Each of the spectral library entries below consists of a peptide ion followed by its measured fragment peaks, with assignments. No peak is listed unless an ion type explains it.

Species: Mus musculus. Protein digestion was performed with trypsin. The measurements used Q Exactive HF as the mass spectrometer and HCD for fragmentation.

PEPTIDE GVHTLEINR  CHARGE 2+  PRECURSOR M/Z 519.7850
{129.102, 34} "a2+";
{175.118, 21} "y1+";
{239.112, 19} "int. HT";
{276.144, 28} "b3-H2O+";
{294.155, 29} "b3+";
{395.202, 8} "b4+";
{402.244, 13} "y3+";
{441.741, 46} "y7++";
{510.781, 13} "precursor-H2O++";
{531.287, 22} "y4+";
{644.370, 52} "y5+";
{745.417, 100} "y6+";
{882.476, 17} "y7+"
P(correct): 99%

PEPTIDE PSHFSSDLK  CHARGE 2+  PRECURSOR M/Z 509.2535
{120.080, 25} "imm(F)";
{129.102, 85} "y1-H2O+";
{130.086, 59} "y1-NH3+";
{147.112, 100} "y1+";
{157.097, 19} "a2+";
{260.195, 81} "y2+";
{417.210, 25} "y7++";
{460.725, 19} "y8++";
{696.353, 45} "y6+";
{758.306, 29} "b7+"
P(correct): 99%